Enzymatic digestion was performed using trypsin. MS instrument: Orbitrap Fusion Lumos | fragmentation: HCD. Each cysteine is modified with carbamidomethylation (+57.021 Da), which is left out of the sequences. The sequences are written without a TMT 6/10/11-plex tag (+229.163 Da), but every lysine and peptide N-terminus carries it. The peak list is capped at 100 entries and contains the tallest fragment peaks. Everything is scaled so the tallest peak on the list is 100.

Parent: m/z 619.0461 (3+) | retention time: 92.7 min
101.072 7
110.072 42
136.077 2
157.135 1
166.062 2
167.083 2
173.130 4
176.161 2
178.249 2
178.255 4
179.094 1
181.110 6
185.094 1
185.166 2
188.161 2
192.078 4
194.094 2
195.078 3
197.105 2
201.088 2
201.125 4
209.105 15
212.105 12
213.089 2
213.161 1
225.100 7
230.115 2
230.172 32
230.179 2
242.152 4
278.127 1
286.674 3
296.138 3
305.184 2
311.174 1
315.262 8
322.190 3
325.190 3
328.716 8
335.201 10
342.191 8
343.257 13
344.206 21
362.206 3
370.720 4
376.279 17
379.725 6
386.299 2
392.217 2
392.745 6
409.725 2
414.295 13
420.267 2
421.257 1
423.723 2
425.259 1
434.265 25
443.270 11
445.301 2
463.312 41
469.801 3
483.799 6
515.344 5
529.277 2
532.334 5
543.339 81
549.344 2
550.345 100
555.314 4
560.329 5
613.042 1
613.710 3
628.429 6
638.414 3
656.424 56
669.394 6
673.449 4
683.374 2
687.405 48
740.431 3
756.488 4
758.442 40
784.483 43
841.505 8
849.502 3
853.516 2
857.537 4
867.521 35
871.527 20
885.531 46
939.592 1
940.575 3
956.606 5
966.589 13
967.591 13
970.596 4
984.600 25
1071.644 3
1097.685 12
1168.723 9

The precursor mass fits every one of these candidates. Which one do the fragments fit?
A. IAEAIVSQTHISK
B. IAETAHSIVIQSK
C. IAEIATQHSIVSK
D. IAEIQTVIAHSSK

IAEIQTVIAHSSK, candidate D.

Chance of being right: 0.99
Peak annotations: 376.28 -> y1; 463.31 -> y2; 550.35 -> y3; 687.41 -> y4; 344.21 -> y4 2+; 758.44 -> y5; 379.73 -> y5 2+; 871.53 -> y6; 970.60 -> y7; 1071.64 -> y8; 343.26 -> b1; 414.30 -> b2; 543.34 -> b3; 656.42 -> b4; 784.48 -> b5; 885.53 -> b6; 984.60 -> b7; 1097.69 -> b8; 1168.72 -> b9; 740.43 -> b12 2+; 445.30 -> y2-H2O; 532.33 -> y3-H2O; 669.39 -> y4-H2O; 335.20 -> y4-H2O 2+; 370.72 -> y5-H2O 2+; 853.52 -> y6-H2O; 638.41 -> b4-H2O; 867.52 -> b6-H2O; 966.59 -> b7-H2O; 315.26 -> a1; 386.30 -> a2; 515.34 -> a3; 628.43 -> a4; 756.49 -> a5; 857.54 -> a6; 956.61 -> a7; 613.04 -> p-H2O 3+; 173.13 -> int. TV-CO; 181.11 -> int. AH-CO; 185.17 -> int. VI-CO; 197.11 -> int. HS-CO; 201.09 -> int. AE; 201.13 -> int. TV; 209.11 -> int. AH; 212.11 -> int. QT-H2O; 213.16 -> int. VI; 225.10 -> int. HS; 230.12 -> int. QT; 242.15 -> int. IQ; 278.13 -> int. AHS-H2O; 296.14 -> int. AHS; 322.19 -> int. IAH; 421.26 -> int. VIAH; 101.07 -> Imm-Q; 110.07 -> Imm-H; 230.17 -> tag ion; 967.59 -> b7-H2O isotope